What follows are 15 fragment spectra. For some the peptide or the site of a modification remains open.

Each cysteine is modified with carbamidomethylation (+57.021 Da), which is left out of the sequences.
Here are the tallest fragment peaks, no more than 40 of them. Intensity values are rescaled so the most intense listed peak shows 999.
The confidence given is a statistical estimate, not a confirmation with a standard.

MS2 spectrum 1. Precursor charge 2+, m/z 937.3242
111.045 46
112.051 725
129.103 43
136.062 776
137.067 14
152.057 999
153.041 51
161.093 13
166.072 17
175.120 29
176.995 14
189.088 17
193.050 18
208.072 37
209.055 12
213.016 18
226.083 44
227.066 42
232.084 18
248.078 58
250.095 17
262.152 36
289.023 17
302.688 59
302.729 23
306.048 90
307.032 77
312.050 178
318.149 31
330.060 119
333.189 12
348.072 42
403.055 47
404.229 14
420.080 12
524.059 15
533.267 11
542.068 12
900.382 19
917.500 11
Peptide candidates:
- TSVDS[+79.9663]TNCS[+79.9663]DNEAASR, 0.55
- TSVDST[+79.9663]NCS[+79.9663]DNEAASR, 0.15
- TS[+79.9663]VDSTNCS[+79.9663]DNEAASR, 0.05
- TSVDS[+79.9663]T[+79.9663]NCSDNEAASR, 0.05
Too few site-determining ions to place the modification firmly.
Assignments, assuming the first: y2 262.152, y1 175.120, b2 189.088, y4 404.229, a2 161.093, y3 333.189, y5 533.267

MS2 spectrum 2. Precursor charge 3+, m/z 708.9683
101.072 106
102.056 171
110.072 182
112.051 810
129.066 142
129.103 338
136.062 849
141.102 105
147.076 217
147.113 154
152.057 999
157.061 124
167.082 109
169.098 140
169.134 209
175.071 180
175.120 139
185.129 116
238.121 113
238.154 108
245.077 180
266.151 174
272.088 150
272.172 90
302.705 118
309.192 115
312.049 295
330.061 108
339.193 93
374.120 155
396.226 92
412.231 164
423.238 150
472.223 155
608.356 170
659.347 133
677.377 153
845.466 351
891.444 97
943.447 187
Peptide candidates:
- SSDEELSAS[+79.9663]PVPAS[+79.9663]PVHQK, 0.70
- SSDEELS[+79.9663]ASPVPAS[+79.9663]PVHQK, 0.10
- SS[+79.9663]DEELSASPVPAS[+79.9663]PVHQK, 0.05
Too few site-determining ions to place the modification firmly.
Protein match: Dynactin, 150 kDa isoform (ro-3, Q01397) | Position in protein: 264-282
Assignments, assuming the first: y8-98 845.466, y1-18 129.103, a2 147.076, y8 943.447, immonium H 110.072, b2 175.071, immonium E 102.056, y5 608.356, y3 412.231, y8(2+) 472.223, internal-DEE 374.120, y1 147.113, y6-98 677.377, b3-18 272.088, y8-98(2+) 423.238, b2-18 157.061, immonium Q 101.072, y6-98(2+) 339.193

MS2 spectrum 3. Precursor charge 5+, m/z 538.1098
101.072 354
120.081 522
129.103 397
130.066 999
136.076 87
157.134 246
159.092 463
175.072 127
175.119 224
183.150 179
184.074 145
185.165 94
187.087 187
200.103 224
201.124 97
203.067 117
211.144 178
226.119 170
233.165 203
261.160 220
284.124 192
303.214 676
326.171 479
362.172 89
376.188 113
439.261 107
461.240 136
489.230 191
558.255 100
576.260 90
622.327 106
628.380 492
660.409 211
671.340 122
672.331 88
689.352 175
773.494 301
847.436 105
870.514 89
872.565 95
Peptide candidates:
- FLVFDLLALDDKAELLNKPLDKR, 0.90
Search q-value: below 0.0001
Assignments: y2 303.214, immonium F 120.081, y5 628.380, internal-PLD 326.171, y1 175.119, b2 261.160, a2 233.165, internal-FDL 376.188, b5 622.327, internal-VFD 362.172, y7 870.514

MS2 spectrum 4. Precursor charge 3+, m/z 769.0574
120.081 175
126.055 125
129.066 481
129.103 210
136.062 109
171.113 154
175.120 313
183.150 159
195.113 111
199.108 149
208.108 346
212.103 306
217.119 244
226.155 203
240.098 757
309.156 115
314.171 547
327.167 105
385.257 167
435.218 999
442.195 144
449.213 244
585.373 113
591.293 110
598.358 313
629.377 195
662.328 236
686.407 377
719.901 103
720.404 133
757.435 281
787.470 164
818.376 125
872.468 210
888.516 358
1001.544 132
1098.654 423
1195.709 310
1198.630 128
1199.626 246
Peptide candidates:
- KPS[+79.9663]VVASS[+79.9663]PPPPITTTSIPIR, 0.80
- KPS[+79.9663]VVAS[+79.9663]SPPPPITTTSIPIR, 0.20
Too few site-determining ions to place the modification firmly.
Protein match: Uncharacterized protein (NCU04590, Q1K651) | Position in protein: 110-130
Assignments, assuming the first: y10 1098.654, y8 888.516, y11(2+) 598.358, y1 175.120, y11 1195.709, b6 662.328, b2 226.155, y3 385.257, y7 787.470, b8-98 818.376, y5 585.373, b5 591.293

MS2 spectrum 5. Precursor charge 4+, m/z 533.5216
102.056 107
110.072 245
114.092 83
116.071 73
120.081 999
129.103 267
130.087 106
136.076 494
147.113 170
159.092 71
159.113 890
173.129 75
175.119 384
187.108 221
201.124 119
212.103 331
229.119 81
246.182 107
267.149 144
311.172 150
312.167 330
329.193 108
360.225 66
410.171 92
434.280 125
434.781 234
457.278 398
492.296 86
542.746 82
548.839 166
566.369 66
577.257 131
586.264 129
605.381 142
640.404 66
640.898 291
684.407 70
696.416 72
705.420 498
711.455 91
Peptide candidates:
- FFDLHASHESYLNLPNVK, 0.90
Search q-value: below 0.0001 | Protein match: Splicing factor 3a subunit 3 (NCU01235, Q1K820) | Position in protein: 134-151
Assignments: immonium F 120.081, immonium Y 136.076, y4 457.278, y1-18 129.103, immonium H 110.072, y1 147.113, internal-PNV 311.172, a2 267.149, b10-18(2+) 577.257, b10(2+) 586.264, immonium E 102.056, y2 246.182, y1-17 130.087, b3 410.171, b9(2+) 542.746, y6 684.407, y3 360.225

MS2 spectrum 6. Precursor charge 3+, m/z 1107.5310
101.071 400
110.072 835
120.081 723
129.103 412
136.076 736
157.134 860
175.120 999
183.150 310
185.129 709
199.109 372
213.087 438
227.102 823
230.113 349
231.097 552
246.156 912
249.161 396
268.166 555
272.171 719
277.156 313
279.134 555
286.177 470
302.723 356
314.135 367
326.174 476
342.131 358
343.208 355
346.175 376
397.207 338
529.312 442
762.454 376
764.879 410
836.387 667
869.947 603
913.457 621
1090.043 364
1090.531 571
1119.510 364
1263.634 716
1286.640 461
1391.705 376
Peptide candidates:
- ALTETQSSLLGGENT[+79.9663]PLHQGVGSTGFESVAPR, 0.70
- ALTETQSS[+79.9663]LLGGENTPLHQGVGSTGFESVAPR, 0.10
- ALTETQS[+79.9663]SLLGGENTPLHQGVGSTGFESVAPR, 0.05
Too few site-determining ions to place the modification firmly.
Protein match: Pre-mRNA-splicing factor cef-1 (cef-1, Q7SAF6) | Position in protein: 381-412
Assignments, assuming the first: y1 175.120, a2 157.134, immonium H 110.072, immonium F 120.081, y2 272.171, y13 1263.634, b2 185.129, b9-18 913.457, y17(2+) 869.947, y11-17 1090.531, b3-18 268.166, internal-TE 231.097, b3 286.177, y5 529.312, internal-TE-18 213.087, y15(2+) 764.879, immonium Q 101.071, y14 1391.705, y22-98(2+) 1090.043, y3 343.208, internal-TQ 230.113, b4-18 397.207

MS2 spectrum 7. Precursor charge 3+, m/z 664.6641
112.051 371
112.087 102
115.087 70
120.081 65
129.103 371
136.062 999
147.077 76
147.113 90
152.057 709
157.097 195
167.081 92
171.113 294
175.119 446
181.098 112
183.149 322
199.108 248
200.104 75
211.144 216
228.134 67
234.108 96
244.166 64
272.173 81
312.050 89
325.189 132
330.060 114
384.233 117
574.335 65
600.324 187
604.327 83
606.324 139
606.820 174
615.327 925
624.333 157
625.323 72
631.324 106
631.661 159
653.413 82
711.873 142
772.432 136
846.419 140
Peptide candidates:
- VGVPTPINSSTS[+79.9663]PTANGGKK, 0.30
- VGVPT[+79.9663]PINSSTSPTANGGKK, 0.10
- VGVPTPINSS[+79.9663]TSPTANGGKK, 0.10
- VGVPTPINS[+79.9663]STSPTANGGKK, 0.05
Too few site-determining ions to place the modification firmly.
Assignments, assuming the first: a2 129.103, b2 157.097, y8 772.432, y1 147.113, y6 574.335

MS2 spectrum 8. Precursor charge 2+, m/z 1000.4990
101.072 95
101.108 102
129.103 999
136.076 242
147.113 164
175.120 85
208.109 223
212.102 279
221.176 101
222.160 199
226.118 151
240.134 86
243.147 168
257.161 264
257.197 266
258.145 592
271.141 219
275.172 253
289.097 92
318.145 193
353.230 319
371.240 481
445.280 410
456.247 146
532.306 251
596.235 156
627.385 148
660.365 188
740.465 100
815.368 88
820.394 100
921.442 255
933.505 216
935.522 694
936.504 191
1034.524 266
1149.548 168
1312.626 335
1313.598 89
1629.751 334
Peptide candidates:
- KKNPGYYDLTCQSGLQK, 0.99
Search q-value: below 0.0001 | Protein match: Large ribosomal subunit protein uL10m (mrpl11, Q7RZ62) | Position in protein: 245-261
Assignments: y1-18 129.103, y2-17 258.145, b3 371.240, y4 445.280, y11 1312.626, y14 1629.751, b3-18 353.230, internal-NP 212.102, b2 257.197, y9 1034.524, y2-18 257.161, y8 921.442, y2 275.172, y5 532.306, immonium Y 136.076, internal-PGY 318.145, y6 660.365, y10 1149.548, y1 147.113, internal-PGYYD 596.235, a1 101.108, y7 820.394, immonium Q 101.072, internal-CQ 289.097, y14(2+) 815.368

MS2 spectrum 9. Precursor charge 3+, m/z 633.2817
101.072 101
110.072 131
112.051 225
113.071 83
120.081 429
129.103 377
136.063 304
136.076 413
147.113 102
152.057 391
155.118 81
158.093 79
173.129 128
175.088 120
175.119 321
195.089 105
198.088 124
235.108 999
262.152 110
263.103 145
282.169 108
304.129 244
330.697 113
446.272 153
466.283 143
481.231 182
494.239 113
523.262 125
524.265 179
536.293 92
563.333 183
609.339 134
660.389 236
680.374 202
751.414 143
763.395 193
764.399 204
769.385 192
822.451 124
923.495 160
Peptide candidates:
- DFSS[+79.9663]GSGEKTAAAYAISR, 0.40
- DFS[+79.9663]SGSGEKTAAAYAISR, 0.30
- DFSSGS[+79.9663]GEKTAAAYAISR, 0.25
Too few site-determining ions to place the modification firmly.
Protein match: SH3 domain-containing protein (NCU06628, Q7S8B8) | Position in protein: 421-438
Assignments, assuming the first: a2 235.108, immonium F 120.081, immonium Y 136.076, y1 175.119, y6 680.374, y16-98(2+) 769.385, y9 923.495, y4 446.272, b2 263.103, y7 751.414, y5 609.339, y8 822.451, y2 262.152, y1-17 158.093

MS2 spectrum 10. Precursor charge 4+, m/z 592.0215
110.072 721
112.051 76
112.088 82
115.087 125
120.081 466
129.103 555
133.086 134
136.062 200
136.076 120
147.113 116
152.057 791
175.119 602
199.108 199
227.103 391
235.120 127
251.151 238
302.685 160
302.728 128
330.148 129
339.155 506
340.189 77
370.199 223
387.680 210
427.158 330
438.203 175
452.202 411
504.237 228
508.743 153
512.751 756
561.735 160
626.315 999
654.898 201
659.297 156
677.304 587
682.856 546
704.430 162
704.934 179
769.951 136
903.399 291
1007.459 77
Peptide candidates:
- HLHSSDPELAGVPSRHS[+79.9663]SSER, 0.25
- HLHSSDPELAGVPS[+79.9663]RHSSSER, 0.25
- HLHSSDPELAGVPSRHSS[+79.9663]SER, 0.25
- HLHSSDPELAGVPSRHSSS[+79.9663]ER, 0.15
Too few site-determining ions to place the modification firmly.
Protein match: Amino-acid permease inda1 (NCU07129, Q7S6C3) | Position in protein: 5-25
Assignments, assuming the first: y12-98(2+) 626.315, y9-98(2+) 512.751, immonium H 110.072, y1 175.119, b6 677.304, y13-98(2+) 682.856, b6(2+) 339.155, b8(2+) 452.202, internal-PE 227.103, internal-HSSD 427.158, b8 903.399, b2 251.151, b3-18 370.199, b7(2+) 387.680, internal-PE-28 199.108, y9(2+) 561.735, b6-18 659.297, b9(2+) 508.743, b6-18(2+) 330.148, immonium R-17 112.088, internal-PEL 340.189

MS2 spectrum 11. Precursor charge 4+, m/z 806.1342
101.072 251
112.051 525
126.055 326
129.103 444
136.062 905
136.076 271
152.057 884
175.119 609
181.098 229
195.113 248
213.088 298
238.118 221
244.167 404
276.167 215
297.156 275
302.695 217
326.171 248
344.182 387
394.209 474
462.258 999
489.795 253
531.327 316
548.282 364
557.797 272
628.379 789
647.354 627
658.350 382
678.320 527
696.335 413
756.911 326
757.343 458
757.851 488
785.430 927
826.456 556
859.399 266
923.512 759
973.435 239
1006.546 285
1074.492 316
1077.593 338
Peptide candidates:
- AASTST[+79.9663]PPPQQMSARPPQPPPPTTAVSASQR, 0.25
- AASTSTPPPQQMS[+79.9663]ARPPQPPPPTTAVSASQR, 0.15
- AASTS[+79.9663]TPPPQQMSARPPQPPPPTTAVSASQR, 0.10
- AAS[+79.9663]TSTPPPQQMSARPPQPPPPTTAVSASQR, 0.05
Too few site-determining ions to place the modification firmly.
Assignments, assuming the first: y6 647.354, y1 175.119, y5 548.282, y11(2+) 557.797, immonium Q 101.072

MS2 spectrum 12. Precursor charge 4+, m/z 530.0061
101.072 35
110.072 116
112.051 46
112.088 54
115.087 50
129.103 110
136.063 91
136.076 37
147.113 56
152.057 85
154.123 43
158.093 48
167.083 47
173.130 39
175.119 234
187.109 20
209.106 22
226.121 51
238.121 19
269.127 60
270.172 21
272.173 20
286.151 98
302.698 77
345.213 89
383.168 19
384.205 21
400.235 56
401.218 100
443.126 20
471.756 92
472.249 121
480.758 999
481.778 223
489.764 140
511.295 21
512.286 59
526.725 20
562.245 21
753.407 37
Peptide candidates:
- HSAS[+79.9663]PQVHQAQLPQQPQR, 0.55
- HS[+79.9663]ASPQVHQAQLPQQPQR, 0.30
Too few site-determining ions to place the modification firmly.
Protein match: MADS-box MEF2 type transcription factor MIG1 (NCU02558, Q7SHQ7) | Position in protein: 276-293
Assignments, assuming the first: y1 175.119, immonium H 110.072, y2-17 286.151, y3 400.235, immonium R-17 112.088, y1-17 158.093, y6 753.407, immonium Q 101.072, b10(2+) 562.245, b9(2+) 526.725

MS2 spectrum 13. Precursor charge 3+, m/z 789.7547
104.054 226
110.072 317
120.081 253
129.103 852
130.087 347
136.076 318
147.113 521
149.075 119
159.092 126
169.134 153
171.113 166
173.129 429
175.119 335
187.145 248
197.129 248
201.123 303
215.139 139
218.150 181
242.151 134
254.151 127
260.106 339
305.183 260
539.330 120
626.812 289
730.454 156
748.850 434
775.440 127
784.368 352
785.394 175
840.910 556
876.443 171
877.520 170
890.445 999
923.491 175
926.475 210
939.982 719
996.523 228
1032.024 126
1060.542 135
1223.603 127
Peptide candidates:
- SQGRLPRPMNDEDALVVIASAK, 0.90
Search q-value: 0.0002 | Protein match: Ubiquitin-activating enzyme E1 1 (NCU04370, Q7RWR0) | Position in protein: 321-342
Assignments: b16(2+) 890.445, y1-18 129.103, b17(2+) 939.982, b15(2+) 840.910, y1 147.113, b13(2+) 748.850, b14(2+) 784.368, y1-17 130.087, y2-17 201.123, b11(2+) 626.812, y3 305.183, b18(2+) 996.523, immonium M 104.054, y2 218.150

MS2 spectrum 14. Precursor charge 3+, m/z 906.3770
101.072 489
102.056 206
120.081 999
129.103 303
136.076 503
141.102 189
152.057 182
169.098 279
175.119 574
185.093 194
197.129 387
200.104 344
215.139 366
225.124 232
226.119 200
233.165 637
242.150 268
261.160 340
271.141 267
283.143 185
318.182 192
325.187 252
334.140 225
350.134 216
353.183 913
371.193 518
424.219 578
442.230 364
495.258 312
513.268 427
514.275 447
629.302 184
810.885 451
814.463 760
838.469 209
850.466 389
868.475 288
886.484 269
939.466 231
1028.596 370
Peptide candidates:
- IFGEYFGS[+79.9663]PASTDEVS[+79.9663]LQDTHTR, 0.55
- IFGEYFGSPAS[+79.9663]TDEVS[+79.9663]LQDTHTR, 0.15
- IFGEY[+79.9663]FGSPASTDEVS[+79.9663]LQDTHTR, 0.10
- IFGEYFGSPAST[+79.9663]DEVS[+79.9663]LQDTHTR, 0.10
Too few site-determining ions to place the modification firmly.
Protein match: P-type Na(+) transporter (ena-1, Q1K506) | Position in protein: 1078-1100
Assignments, assuming the first: immonium F 120.081, a2 233.165, y1 175.119, immonium Y 136.076, immonium Q 101.072, y4 514.275, b2 261.160, y8-98 939.466, internal-FGE 334.140, internal-GEY 350.134, immonium E 102.056, b3 318.182, y5 629.302

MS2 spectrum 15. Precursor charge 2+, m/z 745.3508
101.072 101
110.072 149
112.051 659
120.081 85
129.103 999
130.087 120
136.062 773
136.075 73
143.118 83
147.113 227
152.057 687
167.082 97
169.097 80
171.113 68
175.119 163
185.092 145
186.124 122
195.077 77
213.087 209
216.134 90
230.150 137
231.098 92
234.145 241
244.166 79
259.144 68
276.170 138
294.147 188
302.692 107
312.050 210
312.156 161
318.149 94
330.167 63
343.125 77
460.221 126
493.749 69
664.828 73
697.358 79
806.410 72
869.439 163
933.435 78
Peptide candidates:
- ETVAGKS[+79.9663]SMTALSK, 0.50
- ETVAGKSS[+79.9663]MTALSK, 0.25
- ETVAGKSSMT[+79.9663]ALSK, 0.15
Too few site-determining ions to place the modification firmly.
Protein match: Elongation factor 2 (cot-3, Q96X45) | Position in protein: 566-579
Assignments, assuming the first: y1-18 129.103, y2 234.145, y1 147.113, b2-18 213.087, b3-18 312.156, y1-17 130.087, b2 231.098, y2-18 216.134, y8-98 806.410, b3 330.167

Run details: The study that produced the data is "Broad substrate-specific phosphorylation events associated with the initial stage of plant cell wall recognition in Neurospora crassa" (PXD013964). Species of origin: Neurospora crassa. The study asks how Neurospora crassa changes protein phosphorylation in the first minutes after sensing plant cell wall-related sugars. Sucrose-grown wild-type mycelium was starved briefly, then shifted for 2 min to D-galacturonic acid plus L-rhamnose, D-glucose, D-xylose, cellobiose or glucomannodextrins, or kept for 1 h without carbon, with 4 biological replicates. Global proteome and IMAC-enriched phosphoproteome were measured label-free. Cleavage enzyme: trypsin. The instrument in this experiment was Q Exactive.